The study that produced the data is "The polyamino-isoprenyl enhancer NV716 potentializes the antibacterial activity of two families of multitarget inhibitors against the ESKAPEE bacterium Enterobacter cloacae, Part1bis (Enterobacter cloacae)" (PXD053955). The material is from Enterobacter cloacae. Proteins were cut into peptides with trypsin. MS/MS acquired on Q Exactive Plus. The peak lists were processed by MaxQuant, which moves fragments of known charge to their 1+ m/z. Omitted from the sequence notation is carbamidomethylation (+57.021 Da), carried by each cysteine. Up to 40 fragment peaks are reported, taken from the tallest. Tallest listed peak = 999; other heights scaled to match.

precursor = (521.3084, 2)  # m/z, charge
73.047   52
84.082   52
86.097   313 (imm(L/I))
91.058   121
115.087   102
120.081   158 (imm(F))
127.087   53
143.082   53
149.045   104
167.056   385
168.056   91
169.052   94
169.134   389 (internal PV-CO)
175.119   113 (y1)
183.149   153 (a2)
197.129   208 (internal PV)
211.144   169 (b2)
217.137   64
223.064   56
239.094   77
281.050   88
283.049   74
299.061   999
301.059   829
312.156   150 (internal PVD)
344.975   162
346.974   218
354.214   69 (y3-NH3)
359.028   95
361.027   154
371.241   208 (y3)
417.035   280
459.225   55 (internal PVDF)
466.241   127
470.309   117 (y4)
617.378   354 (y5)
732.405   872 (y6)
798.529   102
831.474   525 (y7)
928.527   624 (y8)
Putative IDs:
- LPVDFVPVR - 0.99
Intensity explained: 50%
Cleavages seen: 7 of 8
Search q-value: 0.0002
Order not shown by the fragments: P7-V8